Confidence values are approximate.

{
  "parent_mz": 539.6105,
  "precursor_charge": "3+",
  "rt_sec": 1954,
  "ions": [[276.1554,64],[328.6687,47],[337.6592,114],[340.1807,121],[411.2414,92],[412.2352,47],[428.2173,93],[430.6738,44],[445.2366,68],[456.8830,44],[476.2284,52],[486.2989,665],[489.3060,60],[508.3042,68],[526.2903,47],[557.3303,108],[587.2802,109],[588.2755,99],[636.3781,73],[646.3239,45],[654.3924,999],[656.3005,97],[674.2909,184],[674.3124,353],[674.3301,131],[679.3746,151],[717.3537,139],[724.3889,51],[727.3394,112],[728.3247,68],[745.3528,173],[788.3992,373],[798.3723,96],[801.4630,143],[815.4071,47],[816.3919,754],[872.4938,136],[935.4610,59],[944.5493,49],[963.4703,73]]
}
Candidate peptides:
  [+57.0215]-C[+57.0215]RVNSAAFPAPIEK [0.70]
Measured neutral mass: 1615.810 Da
Assignments: 276.1554 -> y2, 337.6592 -> b5^2, 445.2366 -> a3, 486.2989 -> y4, 557.3303 -> y5, 587.2802 -> b4, 636.3781 -> y6-H2O, 654.3924 -> y6, 656.3005 -> b5-H2O, 674.3124 -> b5, 717.3537 -> a6, 727.3394 -> b6-H2O, 728.3247 -> b6-NH3, 745.3528 -> b6, 788.3992 -> a7, 798.3723 -> b7-H2O, 801.4630 -> y7, 816.3919 -> b7, 872.4938 -> y8, 935.4610 -> a8, 963.4703 -> b8

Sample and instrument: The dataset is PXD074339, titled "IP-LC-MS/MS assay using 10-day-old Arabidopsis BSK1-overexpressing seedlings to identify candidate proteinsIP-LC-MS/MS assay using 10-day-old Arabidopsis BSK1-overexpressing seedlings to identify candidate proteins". This sample is of Arabidopsis thaliana origin. The sample: material: seedlings; time: 10 days; extract: anti-GFP immunoprecipitation. enzyme=trypsin. Data were collected with CID fragmentation on timsTOF Pro.